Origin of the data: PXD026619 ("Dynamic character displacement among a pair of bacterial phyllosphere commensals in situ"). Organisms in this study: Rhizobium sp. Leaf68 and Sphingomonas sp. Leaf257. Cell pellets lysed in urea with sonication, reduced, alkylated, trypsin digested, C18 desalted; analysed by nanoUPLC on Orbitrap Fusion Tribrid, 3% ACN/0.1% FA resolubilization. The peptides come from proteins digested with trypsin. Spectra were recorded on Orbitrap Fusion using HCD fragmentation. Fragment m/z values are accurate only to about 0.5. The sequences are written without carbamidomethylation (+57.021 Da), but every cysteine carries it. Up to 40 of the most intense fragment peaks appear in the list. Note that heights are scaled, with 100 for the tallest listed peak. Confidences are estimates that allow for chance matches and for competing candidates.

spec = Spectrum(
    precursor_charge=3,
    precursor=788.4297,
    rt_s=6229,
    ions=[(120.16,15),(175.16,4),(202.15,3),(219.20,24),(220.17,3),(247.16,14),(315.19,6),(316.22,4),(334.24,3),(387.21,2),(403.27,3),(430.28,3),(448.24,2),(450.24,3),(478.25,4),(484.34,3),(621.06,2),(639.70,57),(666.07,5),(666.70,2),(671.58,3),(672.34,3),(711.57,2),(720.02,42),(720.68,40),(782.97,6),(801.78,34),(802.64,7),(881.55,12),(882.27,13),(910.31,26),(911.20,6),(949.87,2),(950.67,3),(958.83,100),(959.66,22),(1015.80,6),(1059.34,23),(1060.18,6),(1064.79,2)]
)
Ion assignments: 175.16 is y1, 387.21 is y3, 484.34 is y4, 621.06 is y11++, 720.02 is y13++, 801.78 is y14++, 881.55 is y15++, 910.31 is y16++, 958.83 is y17++, 639.70 is y17+++, 1015.80 is y18++, 1059.34 is y19++, 247.16 is b2, 334.24 is b3, 448.24 is b4, 430.28 is b4-H2O, 219.20 is a2, 120.16 is F immonium
Candidate sequences:
* FVSNPGCYPTGFLALVRPLVR (prob. 0.99)
PTMs: only the fixed ones | Share of listed intensity explained: 72% | Bonds covered: 11 of 20 | Protein match: N-acetyl-gamma-glutamyl-phosphate reductase (argC, A0A147IRH1) | Position in protein: 110-130 | Order taken from the database: F1-V2, P9-T10, G11-R17, L19-V20